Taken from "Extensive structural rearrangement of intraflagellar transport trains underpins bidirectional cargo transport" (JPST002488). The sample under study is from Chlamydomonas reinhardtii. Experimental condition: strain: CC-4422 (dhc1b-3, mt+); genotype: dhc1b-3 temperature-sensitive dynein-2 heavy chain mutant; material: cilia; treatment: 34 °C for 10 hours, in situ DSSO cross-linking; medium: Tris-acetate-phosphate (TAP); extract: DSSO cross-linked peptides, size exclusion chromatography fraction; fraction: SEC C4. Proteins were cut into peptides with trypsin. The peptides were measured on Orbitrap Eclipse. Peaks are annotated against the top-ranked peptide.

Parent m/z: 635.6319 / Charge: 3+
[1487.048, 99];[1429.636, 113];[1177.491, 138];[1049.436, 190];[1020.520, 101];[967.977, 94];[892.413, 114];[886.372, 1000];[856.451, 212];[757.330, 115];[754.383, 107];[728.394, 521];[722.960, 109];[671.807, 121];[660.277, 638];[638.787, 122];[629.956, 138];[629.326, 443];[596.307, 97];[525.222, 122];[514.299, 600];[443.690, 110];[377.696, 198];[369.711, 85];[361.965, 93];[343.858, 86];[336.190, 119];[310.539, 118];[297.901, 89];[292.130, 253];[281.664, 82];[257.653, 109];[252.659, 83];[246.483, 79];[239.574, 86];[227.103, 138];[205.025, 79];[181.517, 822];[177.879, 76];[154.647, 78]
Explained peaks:
mz,ion
227.10,internal-PE
257.65,y5++
292.13,internal-YQ
443.69,b7++
514.30,y5
525.22,b8++
629.33,y6
629.96,precursor-NH3+++
638.79,b10++
660.28,b5
728.39,y7
757.33,b6
856.45,y8
886.37,b7
1049.44,b8
1177.49,b9
Top candidate: RMQEDPEYQVDPAAQK
Confidence in the match: 90%
Alternatives: nothing close
Modified residues: none; Molecular formula: C80H125N23O29S; Calculated mass: 1903.8734 Da; Share of listed intensity explained: 61%; Protein: EML-like second beta-propeller domain-containing protein (CHLRE_06g303400v5, A0A2K3DR49); Protein positions: 750-765; Precursor neutral mass: 1903.874 Da; Order not fixed by the main ion series: R1-D5, P12-K16